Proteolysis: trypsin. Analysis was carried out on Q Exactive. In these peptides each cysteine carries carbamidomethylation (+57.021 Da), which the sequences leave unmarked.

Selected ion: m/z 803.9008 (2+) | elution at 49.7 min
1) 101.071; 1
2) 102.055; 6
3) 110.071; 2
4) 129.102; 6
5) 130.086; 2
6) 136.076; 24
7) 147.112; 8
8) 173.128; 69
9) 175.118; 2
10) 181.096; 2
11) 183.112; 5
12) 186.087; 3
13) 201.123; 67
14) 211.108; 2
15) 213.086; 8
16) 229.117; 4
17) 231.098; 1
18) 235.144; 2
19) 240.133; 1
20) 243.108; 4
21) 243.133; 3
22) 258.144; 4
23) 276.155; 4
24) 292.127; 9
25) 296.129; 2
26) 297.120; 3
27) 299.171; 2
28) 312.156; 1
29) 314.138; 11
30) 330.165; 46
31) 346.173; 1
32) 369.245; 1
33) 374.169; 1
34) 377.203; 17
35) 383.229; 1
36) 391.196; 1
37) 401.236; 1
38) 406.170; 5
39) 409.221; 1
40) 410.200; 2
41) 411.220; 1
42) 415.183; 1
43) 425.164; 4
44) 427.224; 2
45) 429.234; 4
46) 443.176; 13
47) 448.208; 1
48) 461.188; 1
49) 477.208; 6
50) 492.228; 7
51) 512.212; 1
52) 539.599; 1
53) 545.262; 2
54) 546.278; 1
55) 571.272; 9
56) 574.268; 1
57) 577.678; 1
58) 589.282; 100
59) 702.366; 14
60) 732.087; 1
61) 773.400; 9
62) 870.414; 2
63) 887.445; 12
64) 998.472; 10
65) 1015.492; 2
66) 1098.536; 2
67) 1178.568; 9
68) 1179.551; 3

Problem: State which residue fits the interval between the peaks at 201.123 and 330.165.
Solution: With a residue mass of 129.043, glutamate (E) matches the gap of 129.042.

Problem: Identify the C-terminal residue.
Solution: K (lysine).

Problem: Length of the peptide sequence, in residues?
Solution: Number of residues: 14.

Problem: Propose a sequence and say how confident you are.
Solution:
  SLEVYQNALPDTEK - firm, 99%

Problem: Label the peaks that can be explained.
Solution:
101.071,Imm-Q
102.055,Imm-E
129.102,y(1)-H2O
130.086,y(1)-NH3
136.076,Imm-Y
147.112,y(1)
173.128,a(2)
183.112,b(2)-H2O
186.087,int. NA
201.123,b(2)
211.108,int. EV-H2O
213.086,int. PD
229.117,int. EV
231.098,int. TE
243.108,int. QN
243.133,int. LE
258.144,y(2)-H2O
276.155,y(2)
292.127,int. YQ
299.171,int. NAL
312.156,b(3)-H2O
330.165,b(3)
377.203,y(3)
391.196,int. VYQ
401.236,a(4)
406.170,int. YQN
411.220,b(4)-H2O
429.234,b(4)
443.176,int. PDTE
477.208,int. YQNA
492.228,y(4)
571.272,y(5)-H2O
589.282,y(5)
702.366,y(6)
773.400,y(7)
870.414,y(8)-NH3
887.445,y(8)
998.472,y(9)-NH3
1098.536,b(10)-NH3
1178.568,y(10)